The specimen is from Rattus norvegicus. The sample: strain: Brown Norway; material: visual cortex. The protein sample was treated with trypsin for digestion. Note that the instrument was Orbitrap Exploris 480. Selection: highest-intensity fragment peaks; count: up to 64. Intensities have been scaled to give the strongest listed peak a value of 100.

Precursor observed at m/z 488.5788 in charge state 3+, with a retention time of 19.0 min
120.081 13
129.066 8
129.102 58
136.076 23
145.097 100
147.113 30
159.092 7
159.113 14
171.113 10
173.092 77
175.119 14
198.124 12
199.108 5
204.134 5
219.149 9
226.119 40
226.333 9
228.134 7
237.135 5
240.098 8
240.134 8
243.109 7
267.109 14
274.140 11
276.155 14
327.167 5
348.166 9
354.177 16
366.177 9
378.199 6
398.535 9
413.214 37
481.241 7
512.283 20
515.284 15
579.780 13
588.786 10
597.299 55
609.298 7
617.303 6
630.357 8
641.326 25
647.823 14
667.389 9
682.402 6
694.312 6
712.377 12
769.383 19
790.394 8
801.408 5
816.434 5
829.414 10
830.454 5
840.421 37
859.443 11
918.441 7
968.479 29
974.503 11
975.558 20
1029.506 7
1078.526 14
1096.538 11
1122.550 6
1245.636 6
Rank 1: AAQAHEDIIHSSGK
Estimated probability: 0.90
Modified residues: none
Theoretical neutral mass: 1462.7165 Da
Error: -1.3 ppm
Share of listed intensity explained: 19%
Protein's organism: Rattus norvegicus
Measured neutral mass: 1462.715 Da
Order taken from the database: A1-Q3, H5-H10
Assignments:
y1-H2O	129.102
y1	147.113
y2	204.134
y3-NH3	274.140
y4	378.199
y11 3+	398.535
y11-NH3 2+	588.786
y11 2+	597.299
y10	1122.550